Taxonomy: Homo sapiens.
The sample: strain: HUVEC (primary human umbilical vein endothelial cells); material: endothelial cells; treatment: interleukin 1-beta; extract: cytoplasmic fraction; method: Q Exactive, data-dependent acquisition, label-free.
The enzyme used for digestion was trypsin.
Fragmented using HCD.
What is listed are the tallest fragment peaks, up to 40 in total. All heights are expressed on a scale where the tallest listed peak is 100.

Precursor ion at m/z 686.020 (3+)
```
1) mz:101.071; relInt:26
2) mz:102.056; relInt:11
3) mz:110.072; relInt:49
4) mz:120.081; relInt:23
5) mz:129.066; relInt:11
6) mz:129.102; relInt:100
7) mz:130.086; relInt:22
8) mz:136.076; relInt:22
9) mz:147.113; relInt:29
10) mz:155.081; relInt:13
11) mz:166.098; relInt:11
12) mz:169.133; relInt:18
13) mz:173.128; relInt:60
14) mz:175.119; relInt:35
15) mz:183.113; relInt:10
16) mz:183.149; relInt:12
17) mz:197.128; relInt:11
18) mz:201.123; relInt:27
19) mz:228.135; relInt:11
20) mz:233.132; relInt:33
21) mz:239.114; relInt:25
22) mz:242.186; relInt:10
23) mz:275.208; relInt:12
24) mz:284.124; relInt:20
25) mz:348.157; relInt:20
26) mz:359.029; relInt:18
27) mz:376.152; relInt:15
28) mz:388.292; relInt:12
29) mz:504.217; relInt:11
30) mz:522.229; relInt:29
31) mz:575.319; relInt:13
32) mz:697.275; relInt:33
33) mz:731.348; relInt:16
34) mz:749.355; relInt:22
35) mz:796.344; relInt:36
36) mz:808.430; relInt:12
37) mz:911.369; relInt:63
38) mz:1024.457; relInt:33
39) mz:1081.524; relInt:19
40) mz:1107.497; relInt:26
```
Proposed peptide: HTPADVQLIGTDSQGNKFK 90%
Modified residues: none
Molecular formula: C89H142N26O30
Calculated mass: 2055.0385 Da
Explained intensity: 41%
Neutral mass: 2055.038 Da
Order taken from the database: H1-T2, P3-D5, V6-Q7, G10-D12, S13-F18
Marked peaks:
```
1) mz:101.071; relInt:26; ion:immonium Q
2) mz:102.056; relInt:11; ion:none
3) mz:110.072; relInt:49; ion:immonium H
4) mz:120.081; relInt:23; ion:immonium F
5) mz:129.066; relInt:11; ion:none
6) mz:129.102; relInt:100; ion:y(1)-18
7) mz:130.086; relInt:22; ion:y(1)-17
8) mz:136.076; relInt:22; ion:none
9) mz:147.113; relInt:29; ion:y(1)
10) mz:155.081; relInt:13; ion:none
11) mz:166.098; relInt:11; ion:none
12) mz:169.133; relInt:18; ion:none
13) mz:173.128; relInt:60; ion:none
14) mz:175.119; relInt:35; ion:none
15) mz:183.113; relInt:10; ion:none
16) mz:183.149; relInt:12; ion:none
17) mz:197.128; relInt:11; ion:none
18) mz:201.123; relInt:27; ion:none
19) mz:228.135; relInt:11; ion:none
20) mz:233.132; relInt:33; ion:none
21) mz:239.114; relInt:25; ion:b(2)
22) mz:242.186; relInt:10; ion:none
23) mz:275.208; relInt:12; ion:none
24) mz:284.124; relInt:20; ion:internal-PAD
25) mz:348.157; relInt:20; ion:none
26) mz:359.029; relInt:18; ion:none
27) mz:376.152; relInt:15; ion:none
28) mz:388.292; relInt:12; ion:none
29) mz:504.217; relInt:11; ion:b(5)-18
30) mz:522.229; relInt:29; ion:b(5)
31) mz:575.319; relInt:13; ion:none
32) mz:697.275; relInt:33; ion:none
33) mz:731.348; relInt:16; ion:b(7)-18
34) mz:749.355; relInt:22; ion:b(7)
35) mz:796.344; relInt:36; ion:none
36) mz:808.430; relInt:12; ion:y(7)
37) mz:911.369; relInt:63; ion:none
38) mz:1024.457; relInt:33; ion:none
39) mz:1081.524; relInt:19; ion:y(10)
40) mz:1107.497; relInt:26; ion:none
```